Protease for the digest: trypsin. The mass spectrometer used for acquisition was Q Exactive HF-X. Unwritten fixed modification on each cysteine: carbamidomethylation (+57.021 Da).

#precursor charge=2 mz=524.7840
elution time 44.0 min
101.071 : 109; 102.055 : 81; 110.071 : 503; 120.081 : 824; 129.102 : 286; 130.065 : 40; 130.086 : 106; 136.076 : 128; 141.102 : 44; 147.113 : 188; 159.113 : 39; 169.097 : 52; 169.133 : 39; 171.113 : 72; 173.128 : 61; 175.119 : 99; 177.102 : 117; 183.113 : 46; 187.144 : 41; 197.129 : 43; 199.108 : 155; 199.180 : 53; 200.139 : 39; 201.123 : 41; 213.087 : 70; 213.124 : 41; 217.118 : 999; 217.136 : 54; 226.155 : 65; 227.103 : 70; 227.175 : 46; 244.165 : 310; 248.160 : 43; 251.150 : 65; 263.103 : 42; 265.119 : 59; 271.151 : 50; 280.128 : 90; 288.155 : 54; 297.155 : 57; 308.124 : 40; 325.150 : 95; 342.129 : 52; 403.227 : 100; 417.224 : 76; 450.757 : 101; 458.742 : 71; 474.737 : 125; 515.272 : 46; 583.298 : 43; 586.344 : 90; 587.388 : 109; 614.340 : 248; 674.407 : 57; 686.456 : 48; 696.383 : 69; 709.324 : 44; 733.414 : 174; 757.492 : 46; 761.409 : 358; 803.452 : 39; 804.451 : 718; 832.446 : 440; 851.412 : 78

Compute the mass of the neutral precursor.
The value is 1047.553 Da, the product of (m/z − 1.00728) and 2.

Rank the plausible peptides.
RNPFVFAPT - firm, 98%

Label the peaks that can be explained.
y(2)+: 217.118
y(3)+: 288.155
b(2)+: 271.151
b(4)+: 515.272
b(5)+: 614.340
b(6)+: 761.409
b(7)+: 832.446
y(1)-H2O+: 102.055
y(2)-H2O+: 199.108
a(5)+: 586.344
a(6)+: 733.414
a(7)+: 804.451
imm. F: 120.081

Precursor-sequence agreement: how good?
m/z calculated: 524.7824. Resulting error: +3.1 ppm.

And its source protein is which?
Afamin (AFM, P43652, Homo sapiens), residues 169 to 177.